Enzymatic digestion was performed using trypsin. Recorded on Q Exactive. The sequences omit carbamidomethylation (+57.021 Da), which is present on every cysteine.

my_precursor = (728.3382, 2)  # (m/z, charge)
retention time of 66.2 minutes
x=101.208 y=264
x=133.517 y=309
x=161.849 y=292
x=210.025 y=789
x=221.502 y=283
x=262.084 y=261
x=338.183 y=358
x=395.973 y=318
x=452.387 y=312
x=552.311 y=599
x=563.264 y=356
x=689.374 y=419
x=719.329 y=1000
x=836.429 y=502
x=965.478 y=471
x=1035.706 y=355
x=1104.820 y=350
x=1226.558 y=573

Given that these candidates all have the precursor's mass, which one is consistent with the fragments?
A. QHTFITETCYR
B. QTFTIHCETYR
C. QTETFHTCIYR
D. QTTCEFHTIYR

QTTCEFHTIYR, labeled D. Totals of matched b and y ions: 1 for A, 2 for B, 2 for C and 7 for D.

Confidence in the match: 99%
Ion assignments:
719.329	precursor-H2O++
552.311	y4
1226.558	y9
836.429	y6
965.478	y7
689.374	y5
338.183	y2
563.264	y8++
262.084	int(TC)